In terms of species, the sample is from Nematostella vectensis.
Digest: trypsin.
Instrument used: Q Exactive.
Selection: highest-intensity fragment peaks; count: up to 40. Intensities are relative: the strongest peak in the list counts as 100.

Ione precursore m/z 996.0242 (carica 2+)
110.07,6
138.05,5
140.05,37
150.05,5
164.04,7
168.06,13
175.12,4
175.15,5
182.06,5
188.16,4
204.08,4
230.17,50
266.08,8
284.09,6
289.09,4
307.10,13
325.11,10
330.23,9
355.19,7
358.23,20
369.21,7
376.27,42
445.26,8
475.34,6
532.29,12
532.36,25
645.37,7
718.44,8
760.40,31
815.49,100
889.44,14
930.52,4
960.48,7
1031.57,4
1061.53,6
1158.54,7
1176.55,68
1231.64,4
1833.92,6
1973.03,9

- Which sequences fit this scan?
  * (tmt)-QSSLDEATDPWGVK(tmt)	almost certain, 99%

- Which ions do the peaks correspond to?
  tag ion (230.17), a1 (330.23), b1 (358.23), y1 (376.27), b2 (445.26), y2 (475.34), b3 (532.29), y3 (532.36), b4 (645.37), y4 (718.44), b5 (760.40), y5 (815.49), b6 (889.44), y6 (930.52), b7 (960.48), y7 (1031.57), b8 (1061.53), b9-H2O (1158.54), b9 (1176.55), y9 (1231.64)

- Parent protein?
  Band 7 domain-containing protein (NEMVEDRAFT_v1g164373, A7RZ15), residues 174 to 187.

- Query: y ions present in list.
  y1, y2, y3, y4, y5, y6, y7 and y9.

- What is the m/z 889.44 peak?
  m/z 889.44 is due to b6, that is, the first 6 residues (QSSLDE), charge 1+.